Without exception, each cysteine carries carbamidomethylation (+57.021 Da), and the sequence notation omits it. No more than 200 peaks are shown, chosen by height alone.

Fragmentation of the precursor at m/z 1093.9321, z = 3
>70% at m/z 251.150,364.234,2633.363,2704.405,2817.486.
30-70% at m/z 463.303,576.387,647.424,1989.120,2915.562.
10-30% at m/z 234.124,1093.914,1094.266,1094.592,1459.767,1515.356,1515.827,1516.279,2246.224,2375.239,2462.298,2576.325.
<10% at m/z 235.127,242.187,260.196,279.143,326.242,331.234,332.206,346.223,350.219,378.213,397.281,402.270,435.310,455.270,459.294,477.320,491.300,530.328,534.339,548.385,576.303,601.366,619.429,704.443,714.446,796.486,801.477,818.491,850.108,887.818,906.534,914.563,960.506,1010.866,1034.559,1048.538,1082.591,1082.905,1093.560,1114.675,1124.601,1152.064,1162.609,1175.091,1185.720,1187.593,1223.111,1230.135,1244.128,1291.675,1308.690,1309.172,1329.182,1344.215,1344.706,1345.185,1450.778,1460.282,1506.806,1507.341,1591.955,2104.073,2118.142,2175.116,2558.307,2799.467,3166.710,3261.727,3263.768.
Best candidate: LHLVLAGNSEGAEPNADRLHASILSLAAGAALK
Estimated confidence: 0.99
Matched intensity: 73%
Bond coverage: 24 of 32
Source protein: Glucose/ribitol dehydrogenase family protein (sdr-1, A0A060HH82)
Protein's organism: Nitrososphaera viennensis
Marked peaks: 260.196 y2, 331.234 y3, 402.270 y4, 459.294 y5, 530.328 y6, 601.366 y7, 714.446 y8, 801.477 y9, 914.563 y10, 1114.675 y12, 1185.720 y13, 1591.955 y16, 796.486 y16^2+, 1989.120 y20, 2118.142 y21, 2246.224 y23, 2375.239 y24, 2462.298 y25, 2576.325 y26, 2633.363 y27, 2704.405 y28, 2817.486 y29, 3166.710 y32, 251.150 b2, 364.234 b3, 463.303 b4, 576.387 b5, 647.424 b6, 704.443 b7, 818.491 b8, 1034.559 b10, 1162.609 b12, 1291.675 b13, 242.187 y2-18, 2558.307 y26-18, 2799.467 y29-18, 1506.806 y31-17^2+, 346.223 b3-18, 1175.091 b23-17^2+, 435.310 a4, 619.429 a6, 326.242 int. LVL, 350.219 int. HLV, 397.281 int. LVLA

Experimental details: Taxon: Nitrososphaera viennensis EN76. The sample: strain: EN76; material: cells; treatment: copper limitation (TETA chelator); time: 13 days; extract: TRIzol protein extract. The digestion used trypsin. Mass spectrometer: Q Exactive Plus. Fragments with a clear isotope pattern were recalculated as singly charged ions.